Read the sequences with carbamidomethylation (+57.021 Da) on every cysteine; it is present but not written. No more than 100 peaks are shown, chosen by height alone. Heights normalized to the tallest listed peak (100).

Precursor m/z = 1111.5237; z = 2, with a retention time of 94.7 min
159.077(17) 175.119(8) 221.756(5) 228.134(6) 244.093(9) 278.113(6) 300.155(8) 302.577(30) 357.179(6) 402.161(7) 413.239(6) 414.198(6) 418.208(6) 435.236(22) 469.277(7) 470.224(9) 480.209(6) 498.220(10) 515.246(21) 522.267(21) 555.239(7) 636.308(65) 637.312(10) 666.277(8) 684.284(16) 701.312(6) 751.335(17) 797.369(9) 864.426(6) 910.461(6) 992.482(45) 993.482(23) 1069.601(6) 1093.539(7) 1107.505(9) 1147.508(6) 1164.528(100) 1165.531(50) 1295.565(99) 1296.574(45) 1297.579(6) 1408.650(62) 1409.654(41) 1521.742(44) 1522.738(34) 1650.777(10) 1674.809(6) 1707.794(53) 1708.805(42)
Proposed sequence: SAENLGELLMGDQIDNSPYR
Certainty: 99%
Modified residues: none
Elemental formula: C93H148N26O35S
Calculated monoisotopic mass: 2221.0321 Da
Precursor error: +0.3 ppm
Share of listed intensity explained: 92%
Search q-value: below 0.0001
Species: Cajanus cajan
Observed mass: 2221.033 Da
Residues whose order the peaks leave open: S1-A2, E3-N4, P18-Y19
Ions assigned: b(2) at 159.077, y(1) at 175.119, int NL at 228.134, int EN at 244.093, int LGE at 300.155, int ENL at 357.179, b(4) at 402.161, int LGEL at 413.239, int ENLG at 414.198, y(3)-NH3 at 418.208, y(3) at 435.236, b(5)-NH3 at 498.220, b(5) at 515.246, y(4) at 522.267, b(6)-NH3 at 555.239, y(5) at 636.308, y(5) 13C at 637.312, b(7)-NH3 at 684.284, b(7) at 701.312, y(6) at 751.335, b(8)-NH3 at 797.369, y(7) at 864.426, b(9)-NH3 at 910.461, y(8) at 992.482, y(8) 13C at 993.482, y(9) at 1107.505, y(10)-NH3 at 1147.508, y(10) at 1164.528, y(10) 13C at 1165.531, y(11) at 1295.565, y(11) 13C at 1296.574, y(11) 13C2 at 1297.579, y(12) at 1408.650, y(12) 13C at 1409.654, y(13) at 1521.742, y(13) 13C at 1522.738, y(14) at 1650.777, y(15) at 1707.794, y(15) 13C at 1708.805

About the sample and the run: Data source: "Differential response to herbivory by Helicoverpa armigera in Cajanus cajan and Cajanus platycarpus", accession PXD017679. Sample: Cajanus cajan. Conditions of this sample: material: leaf. Peptides were produced with trypsin as the protease. MS used: Q Exactive HF.